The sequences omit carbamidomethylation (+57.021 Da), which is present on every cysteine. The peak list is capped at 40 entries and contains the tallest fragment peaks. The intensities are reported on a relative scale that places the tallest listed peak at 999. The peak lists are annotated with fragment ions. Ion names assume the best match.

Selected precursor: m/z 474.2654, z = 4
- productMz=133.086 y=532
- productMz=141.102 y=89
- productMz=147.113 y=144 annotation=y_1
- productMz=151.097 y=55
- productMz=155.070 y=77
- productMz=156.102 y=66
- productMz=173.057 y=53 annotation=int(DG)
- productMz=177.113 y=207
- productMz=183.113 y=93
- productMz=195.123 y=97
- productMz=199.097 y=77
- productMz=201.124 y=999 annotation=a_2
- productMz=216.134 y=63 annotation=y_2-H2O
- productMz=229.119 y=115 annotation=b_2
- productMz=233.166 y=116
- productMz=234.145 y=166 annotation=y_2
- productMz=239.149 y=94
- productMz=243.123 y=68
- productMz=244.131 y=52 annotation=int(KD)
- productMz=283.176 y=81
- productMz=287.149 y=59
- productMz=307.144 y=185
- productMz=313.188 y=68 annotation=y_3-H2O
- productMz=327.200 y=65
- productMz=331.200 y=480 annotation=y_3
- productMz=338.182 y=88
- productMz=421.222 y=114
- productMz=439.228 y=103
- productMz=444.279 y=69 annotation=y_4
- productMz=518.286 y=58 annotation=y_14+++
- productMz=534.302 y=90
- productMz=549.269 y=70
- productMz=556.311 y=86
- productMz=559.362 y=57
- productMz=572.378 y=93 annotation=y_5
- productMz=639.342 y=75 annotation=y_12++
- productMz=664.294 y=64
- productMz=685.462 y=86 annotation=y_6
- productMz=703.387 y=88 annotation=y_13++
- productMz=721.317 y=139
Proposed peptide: DLLFKDSADGFLKIPSK
Certainty: 0.99
Close rivals: none found
Modified residues: none | Monoisotopic mass: 1893.0248 Da | Error: +4.1 ppm | Share of listed intensity explained: 49% | Cleavages seen: 10 of 16 | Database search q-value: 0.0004 | From protein: Serotransferrin (TF, Q29443) | Protein positions: 315-331 | Organism: Bos taurus | Precursor neutral mass: 1893.032 Da | Order not fixed by the main ion series: D1-L2, D6-F11
Probable co-eluting peptide: SLHTLFGDELCK, 3+, precursor 473.90. Ions: y_2 307.144, b_3 338.182, b_4 439.228, y_4 549.269, y_5 664.294, y_6 721.317

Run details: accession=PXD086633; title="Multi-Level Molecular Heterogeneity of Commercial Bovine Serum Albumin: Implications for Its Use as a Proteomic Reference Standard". Sample origin: Bos taurus. Sample conditions: material: commercial serum albumin preparation; commercial source: Amersham/GE Healthcare; extract: reduced, carbamidomethylated, trypsin digest. Cleavage enzyme: trypsin. MS instrument: Q Exactive | fragmentation: HCD.